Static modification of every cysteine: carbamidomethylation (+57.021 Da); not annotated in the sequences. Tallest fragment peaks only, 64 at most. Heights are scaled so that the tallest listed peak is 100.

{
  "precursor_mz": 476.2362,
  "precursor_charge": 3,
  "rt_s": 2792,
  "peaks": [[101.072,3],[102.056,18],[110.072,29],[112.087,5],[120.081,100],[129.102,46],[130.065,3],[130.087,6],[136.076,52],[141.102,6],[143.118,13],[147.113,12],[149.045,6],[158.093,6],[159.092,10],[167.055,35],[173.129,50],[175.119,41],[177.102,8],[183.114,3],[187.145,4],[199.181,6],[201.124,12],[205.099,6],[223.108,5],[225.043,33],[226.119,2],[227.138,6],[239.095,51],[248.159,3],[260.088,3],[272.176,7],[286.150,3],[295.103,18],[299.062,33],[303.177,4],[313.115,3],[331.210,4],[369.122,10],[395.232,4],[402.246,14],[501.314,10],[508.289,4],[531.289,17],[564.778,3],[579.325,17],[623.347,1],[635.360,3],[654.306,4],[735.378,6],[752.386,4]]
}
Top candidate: KDFTAEGFEVQR, probability 0.90
Formula: C63H95N17O21 | Precursor error: -1.5 ppm | Neutral mass: 1425.687 Da | Residues the ladder does not order: K1-E6, G7-F8
Explained peaks:
| m/z | ion |
|---|---|
| 175.119 | y1 |
| 303.177 | y2 |
| 402.246 | y3 |
| 531.289 | y4 |
| 735.378 | y6 |
| 158.093 | y1-NH3 |
| 286.150 | y2-NH3 |
| 226.119 | b2-H2O |
| 101.072 | imm(Q) |
| 102.056 | imm(E) |
| 112.087 | imm(R-NH3) |
| 120.081 | imm(F) |

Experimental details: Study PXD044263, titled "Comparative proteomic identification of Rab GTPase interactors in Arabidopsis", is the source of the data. The biological material was derived from Arabidopsis thaliana. The sample: strain: Col-0; material: roots; treatment: naphthyl acetic acid; dose: 5 µM; time: 3 days after treatment (17 days growth); medium: 0.3x Murashige and Skoog, 1% sucrose, liquid; extract: anti-GFP co-immunoprecipitation of crosslinked microsomes. Proteolysis was carried out with trypsin. Spectrometer: Q Exactive.